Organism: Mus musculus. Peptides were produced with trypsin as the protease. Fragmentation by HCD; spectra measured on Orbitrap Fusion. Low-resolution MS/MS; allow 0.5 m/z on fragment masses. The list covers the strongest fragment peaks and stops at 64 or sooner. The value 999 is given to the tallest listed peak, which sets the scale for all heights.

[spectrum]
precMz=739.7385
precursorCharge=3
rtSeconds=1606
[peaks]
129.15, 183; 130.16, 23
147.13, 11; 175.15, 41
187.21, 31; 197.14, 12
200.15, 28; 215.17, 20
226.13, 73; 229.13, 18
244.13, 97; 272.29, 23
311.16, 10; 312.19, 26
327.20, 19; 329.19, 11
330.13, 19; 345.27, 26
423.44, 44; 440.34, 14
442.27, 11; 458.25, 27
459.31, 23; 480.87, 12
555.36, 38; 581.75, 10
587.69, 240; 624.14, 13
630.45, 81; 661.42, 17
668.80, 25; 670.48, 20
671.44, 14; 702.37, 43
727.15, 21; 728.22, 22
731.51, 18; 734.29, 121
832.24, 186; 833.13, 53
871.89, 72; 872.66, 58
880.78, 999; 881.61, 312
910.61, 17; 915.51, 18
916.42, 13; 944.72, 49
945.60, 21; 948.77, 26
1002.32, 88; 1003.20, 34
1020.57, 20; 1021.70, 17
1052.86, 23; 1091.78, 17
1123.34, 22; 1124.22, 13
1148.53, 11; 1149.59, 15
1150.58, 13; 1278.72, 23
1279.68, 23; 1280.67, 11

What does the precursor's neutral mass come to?
2216.194 Da, calculated as (m/z − 1.00728) × 3.

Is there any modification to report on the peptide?
No, there is none to report.

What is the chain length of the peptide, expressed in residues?
It contains 19 residues.

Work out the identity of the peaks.
175.15 -> y1 | 423.44 -> y7++ | 670.48 -> y11++ | 727.15 -> y12++ | 832.24 -> y14++ | 880.78 -> y15++ | 587.69 -> y15+++ | 944.72 -> y16++ | 630.45 -> y16+++ | 1002.32 -> y17++ | 1052.86 -> y18++ | 702.37 -> y18+++ | 215.17 -> b2 | 458.25 -> b4 | 312.19 -> b3-H2O | 948.77 -> b17-H2O++ | 187.21 -> a2

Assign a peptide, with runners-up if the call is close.
LTDKPPLLIHEDNSARIER
Est. probability: 99%
Also possible: none found

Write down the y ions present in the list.
y1, y7, y11, y12, y14, y15, y16, y17 and y18.

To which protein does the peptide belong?
Protein Shroom2 (Shroom2, A2ALU4), residues 1051 to 1069.